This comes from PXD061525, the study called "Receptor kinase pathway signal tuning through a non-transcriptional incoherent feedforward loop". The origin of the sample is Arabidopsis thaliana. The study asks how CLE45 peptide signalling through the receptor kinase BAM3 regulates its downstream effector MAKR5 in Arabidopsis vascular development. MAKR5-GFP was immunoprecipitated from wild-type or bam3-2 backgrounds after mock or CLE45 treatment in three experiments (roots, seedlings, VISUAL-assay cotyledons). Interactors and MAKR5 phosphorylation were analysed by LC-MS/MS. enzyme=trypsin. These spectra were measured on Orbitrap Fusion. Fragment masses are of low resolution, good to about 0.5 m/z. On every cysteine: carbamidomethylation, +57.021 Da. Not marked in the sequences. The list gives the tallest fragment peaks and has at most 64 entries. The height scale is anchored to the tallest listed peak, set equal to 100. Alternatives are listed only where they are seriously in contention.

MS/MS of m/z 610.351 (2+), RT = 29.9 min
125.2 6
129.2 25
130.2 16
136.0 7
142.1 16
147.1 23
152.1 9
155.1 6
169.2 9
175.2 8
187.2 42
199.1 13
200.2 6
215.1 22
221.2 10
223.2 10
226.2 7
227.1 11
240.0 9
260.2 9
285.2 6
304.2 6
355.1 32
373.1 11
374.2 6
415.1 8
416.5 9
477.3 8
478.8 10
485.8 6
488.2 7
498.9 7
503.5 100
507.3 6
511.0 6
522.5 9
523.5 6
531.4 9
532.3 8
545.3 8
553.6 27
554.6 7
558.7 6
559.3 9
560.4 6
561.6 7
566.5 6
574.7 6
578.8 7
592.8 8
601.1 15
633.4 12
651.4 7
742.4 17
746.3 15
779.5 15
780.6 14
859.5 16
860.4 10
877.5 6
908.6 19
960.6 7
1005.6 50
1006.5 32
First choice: LTPEKYDLLK [99%]
Chemical formula: C57H94N12O17
Bond coverage: 8 of 9
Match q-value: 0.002
Order not fixed by the main ion series: L1-T2
Peaks accounted for: {"129.2": "y1-H2O", "136.0": "immonium Y", "147.1": "y1", "187.2": "a2", "215.1": "b2", "260.2": "y2", "285.2": "b5++", "355.1": "y3-H2O", "373.1": "y3", "488.2": "y4", "503.5": "y8++", "633.4": "y5-H2O", "651.4": "y5", "779.5": "y6", "908.6": "y7", "960.6": "b8", "1005.6": "y8", "1006.5": "y8 isotope"}